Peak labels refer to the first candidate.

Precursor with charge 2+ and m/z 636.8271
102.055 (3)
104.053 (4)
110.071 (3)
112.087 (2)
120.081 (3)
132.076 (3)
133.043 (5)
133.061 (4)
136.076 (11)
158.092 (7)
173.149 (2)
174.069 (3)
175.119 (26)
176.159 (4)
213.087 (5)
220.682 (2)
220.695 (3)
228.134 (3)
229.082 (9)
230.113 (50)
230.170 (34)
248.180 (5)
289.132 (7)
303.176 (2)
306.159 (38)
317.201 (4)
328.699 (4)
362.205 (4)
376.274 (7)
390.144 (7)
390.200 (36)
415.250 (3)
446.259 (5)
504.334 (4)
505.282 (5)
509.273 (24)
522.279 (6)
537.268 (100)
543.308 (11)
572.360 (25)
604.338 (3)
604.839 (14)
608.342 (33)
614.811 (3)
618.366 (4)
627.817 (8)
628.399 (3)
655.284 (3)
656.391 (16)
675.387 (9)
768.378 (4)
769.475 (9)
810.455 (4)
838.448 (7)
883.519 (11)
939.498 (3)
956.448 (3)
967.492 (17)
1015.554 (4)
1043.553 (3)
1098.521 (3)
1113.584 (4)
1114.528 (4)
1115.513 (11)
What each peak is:
  175.12 y1
  306.16 y2
  655.28 y5
  768.38 y6
  956.45 y8
  317.20 b1
  505.28 b3
  618.37 b4
  675.39 b5
  838.45 b6
  967.49 b7
  1098.52 b8
  158.09 y1-17
  289.13 y2-17
  810.46 a6
  939.50 a7
  627.82 parent-18(2+)
  102.06 immonium E
  104.05 immonium M
  112.09 immonium R-17
  136.08 immonium Y
  230.17 whole tag
Leading candidate: (+229.16)-SSTLGYEMR, firm
Modified residues: a TMT 6/10/11-plex tag on the N-terminus
Mass error: +1.1 ppm
Intensity explained: 31%
Backbone bonds with an ion: 7 of 8
Neutral mass: 1271.640 Da

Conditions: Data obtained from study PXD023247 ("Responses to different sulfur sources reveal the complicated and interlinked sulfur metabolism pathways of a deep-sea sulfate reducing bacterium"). Species sampled: Oceanidesulfovibrio marinus. The sample: run type: fraction series; strain: CS1; material: cells. Proteolysis was carried out with trypsin. Measured on Q Exactive Plus (HCD).